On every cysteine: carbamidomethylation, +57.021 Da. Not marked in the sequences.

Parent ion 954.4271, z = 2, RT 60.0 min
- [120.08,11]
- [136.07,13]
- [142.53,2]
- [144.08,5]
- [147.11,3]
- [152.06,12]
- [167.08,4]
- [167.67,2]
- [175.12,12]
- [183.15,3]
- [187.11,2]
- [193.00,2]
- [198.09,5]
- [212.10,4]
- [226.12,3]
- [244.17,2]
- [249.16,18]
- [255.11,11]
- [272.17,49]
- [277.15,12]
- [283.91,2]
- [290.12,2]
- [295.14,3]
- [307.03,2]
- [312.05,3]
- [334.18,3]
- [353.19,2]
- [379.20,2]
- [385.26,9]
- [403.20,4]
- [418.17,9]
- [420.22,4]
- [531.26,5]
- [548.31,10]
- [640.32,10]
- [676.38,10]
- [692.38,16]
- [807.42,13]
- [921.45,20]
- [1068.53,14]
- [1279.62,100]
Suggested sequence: IYGS(ph)QPNFNMQYIPR (confidence 0.99)
Modifications: phosphorylation on S4
Calculated monoisotopic mass: 1906.8437 Da
Mass error: -2.1 ppm
Share of listed intensity explained: 77%
Residues whose order the peaks leave open: I1-Y2, S4-Q5, P6-N7
Ions assigned:
| m/z | ion |
|---|---|
| 120.08 | immonium F |
| 136.07 | immonium Y |
| 175.12 | y1 |
| 212.10 | int. PN |
| 226.12 | int. QP |
| 249.16 | a2 |
| 272.17 | y2 |
| 277.15 | b2 |
| 334.18 | b3 |
| 385.26 | y3 |
| 403.20 | b4-98 |
| 531.26 | b5-98 |
| 548.31 | y4 |
| 640.32 | y10^2 |
| 676.38 | y5 |
| 807.42 | y6 |
| 921.45 | y7 |
| 1068.53 | y8 |
| 1279.62 | y10 |

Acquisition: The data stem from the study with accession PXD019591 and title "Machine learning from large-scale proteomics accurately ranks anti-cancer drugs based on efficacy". The biological material was derived from Homo sapiens. Sample conditions: material: cancer cell line. Proteins were digested with trypsin. For these measurements the instrument was Q Exactive Plus.